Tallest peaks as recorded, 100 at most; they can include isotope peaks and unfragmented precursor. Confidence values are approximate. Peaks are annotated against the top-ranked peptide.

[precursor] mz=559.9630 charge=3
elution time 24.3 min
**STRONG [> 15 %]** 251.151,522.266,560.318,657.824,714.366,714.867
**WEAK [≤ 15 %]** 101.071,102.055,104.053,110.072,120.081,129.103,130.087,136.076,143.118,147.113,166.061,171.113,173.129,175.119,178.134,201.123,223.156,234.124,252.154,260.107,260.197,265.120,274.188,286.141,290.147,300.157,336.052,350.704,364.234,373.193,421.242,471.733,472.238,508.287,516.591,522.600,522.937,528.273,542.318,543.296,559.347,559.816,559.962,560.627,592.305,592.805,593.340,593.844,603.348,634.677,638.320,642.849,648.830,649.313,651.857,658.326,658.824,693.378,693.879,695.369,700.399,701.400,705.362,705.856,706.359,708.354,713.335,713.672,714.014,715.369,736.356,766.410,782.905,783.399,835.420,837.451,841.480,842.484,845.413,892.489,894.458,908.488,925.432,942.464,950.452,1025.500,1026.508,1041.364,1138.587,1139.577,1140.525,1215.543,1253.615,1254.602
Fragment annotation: y1 +R at 175.119 | y2 +D at 290.147 | y5 +FRD at 708.354 | y6 +H at 845.413 | y7 +P at 942.464 | y7++ at 471.733 | y8++ +L at 528.273 | y9++ +Q at 592.305 | y10++ +M at 657.824 | y11++ +I at 714.366 | y12++ +H at 782.905 | y12+++ at 522.266 | b2 +LH at 251.151 | b3 +I at 364.234 | y7-NH3 at 925.432 | y10-NH3++ at 649.313 | y11-H2O++ at 705.362 | y11-NH3++ at 705.856 | a2 at 223.156 | precursor+++ at 559.962 | int MQ at 260.107 | int IMQ at 373.193 | imm. Q at 101.071 | imm. M at 104.053 | imm. H at 110.072 | imm. F at 120.081 | b2 isotope at 252.154 | y7++ isotope at 472.238 | y12+++ isotope at 522.600 | y12+++ 2nd isotope at 522.937 | y9++ isotope at 592.805 | y10++ isotope at 658.326 | y10++ 2nd isotope at 658.824 | y11-NH3++ isotope at 706.359 | y11++ isotope at 714.867 | y11++ 2nd isotope at 715.369
Putative peptide: LHIMQLPHFRDDR
Reliability: firm
PTMs: none
Molecular formula: C74H116N24O19S
Error: +6.1 ppm
Bonds covered: 10 of 12
Source protein: 2-hydroxyglutaryl-CoA dehydratase (Component D) related protein (MMP0346, Q6M0C5)
Measured neutral mass: 1676.867 Da
Order not shown by the fragments: F9-D11

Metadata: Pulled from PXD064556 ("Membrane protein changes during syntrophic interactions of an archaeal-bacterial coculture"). Species in the dataset: Nitratidesulfovibrio vulgaris str. Hildenborough and Methanococcus maripaludis S2. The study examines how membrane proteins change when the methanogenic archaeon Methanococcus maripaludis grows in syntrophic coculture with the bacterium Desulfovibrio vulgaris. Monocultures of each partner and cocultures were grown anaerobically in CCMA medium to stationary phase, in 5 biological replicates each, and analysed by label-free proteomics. The sample: treatment: monoculture; material: whole cells; medium: CCMA medium, anaerobic, 37 °C; time: stationary phase. Digested with trypsin. Measured on Orbitrap Exploris 480 (HCD).